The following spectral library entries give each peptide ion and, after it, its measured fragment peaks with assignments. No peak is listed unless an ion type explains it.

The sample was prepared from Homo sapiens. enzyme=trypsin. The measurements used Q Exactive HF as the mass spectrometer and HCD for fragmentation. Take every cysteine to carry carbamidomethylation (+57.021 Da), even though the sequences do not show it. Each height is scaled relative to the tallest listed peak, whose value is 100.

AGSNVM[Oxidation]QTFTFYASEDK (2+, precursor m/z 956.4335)
147.113 29 y1
216.099 42 b3
312.132 38 b4-H2O
330.141 66 b4
373.173 22 y3-H2O
391.184 23 y3
401.217 51 a5
412.186 50 b5-NH3
429.211 63 b5
478.216 98 y4
512.252 25 b6-CH4SO
549.254 96 y5
712.320 96 y6
859.398 60 y7
960.432 80 y8
1107.514 82 y9
1208.562 100 y10
1319.585 50 y11-NH3
1336.630 73 y11
1483.630 71 y12
Posterior probability: 99%

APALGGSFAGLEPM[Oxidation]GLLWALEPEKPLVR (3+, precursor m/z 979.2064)
240.136 33 b3
282.181 11 internal PAL
353.220 11 b4
415.205 12 internal PM[Oxidation]GL
838.519 100 y7
901.027 13 y16-CH4SO 2+
933.019 28 y16 2+
967.561 36 y8
1071.553 46 b12
1080.646 42 y9
1082.598 19 y19 2+
1151.685 49 y10
1337.763 50 y11
Posterior probability: 99%